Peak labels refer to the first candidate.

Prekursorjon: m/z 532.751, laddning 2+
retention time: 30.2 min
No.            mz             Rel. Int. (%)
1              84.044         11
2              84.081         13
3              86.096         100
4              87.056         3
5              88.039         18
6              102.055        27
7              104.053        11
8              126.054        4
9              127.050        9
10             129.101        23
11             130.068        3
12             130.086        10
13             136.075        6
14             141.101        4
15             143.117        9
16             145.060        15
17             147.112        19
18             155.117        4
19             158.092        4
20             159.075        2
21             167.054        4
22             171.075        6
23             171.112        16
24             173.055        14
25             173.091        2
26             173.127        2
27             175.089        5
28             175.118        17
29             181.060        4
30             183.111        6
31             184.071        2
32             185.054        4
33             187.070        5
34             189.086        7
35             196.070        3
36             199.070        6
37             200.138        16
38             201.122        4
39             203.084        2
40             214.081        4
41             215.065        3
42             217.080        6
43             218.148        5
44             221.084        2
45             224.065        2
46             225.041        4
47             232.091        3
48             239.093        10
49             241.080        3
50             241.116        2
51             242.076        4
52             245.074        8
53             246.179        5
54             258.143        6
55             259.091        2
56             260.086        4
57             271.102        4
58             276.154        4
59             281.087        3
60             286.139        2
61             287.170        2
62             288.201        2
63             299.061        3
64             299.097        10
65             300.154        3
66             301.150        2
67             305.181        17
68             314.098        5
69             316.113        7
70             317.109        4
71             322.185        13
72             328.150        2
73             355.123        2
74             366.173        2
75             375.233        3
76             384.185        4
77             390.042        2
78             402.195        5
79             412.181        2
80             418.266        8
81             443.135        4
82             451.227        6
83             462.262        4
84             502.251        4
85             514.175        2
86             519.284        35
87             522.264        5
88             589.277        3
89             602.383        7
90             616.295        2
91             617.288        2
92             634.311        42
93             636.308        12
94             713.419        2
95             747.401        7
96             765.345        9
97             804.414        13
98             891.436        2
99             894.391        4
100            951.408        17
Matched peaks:
  175.118 y1+
  322.185 y2+
  451.227 y3+
  522.264 y4+
  636.308 y5+
  765.345 y6+
  894.391 y7+
  951.408 y8+
  171.112 b2+
  300.154 b3+
  158.092 y1-NH3+
  143.117 a2+
  316.113 int GEE
  84.044 Imm-E-H2O
  86.096 Imm-L/I
  87.056 Imm-N
  102.055 Imm-E
Candidates, best first: {"LGEENAEFR": "99%"}
PTMs: none
Molecular formula: C45H69N13O17
Bonds covered: 8 of 8
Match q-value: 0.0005
Neutral mass: 1063.487 Da

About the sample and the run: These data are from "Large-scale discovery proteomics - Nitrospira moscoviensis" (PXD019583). The sample material stems from Nitrospira moscoviensis. The sample: run type: fraction series; strain: M-1; genome: NZ_CP011801.1; material: cells; medium: NOB mineral salts medium with nitrite; setting: membrane bioreactor, steady state; extract: soluble protein fraction, high pH reversed-phase fractionated; fraction: high pH fraction 1. The protease used was trypsin. Acquired on Q Exactive.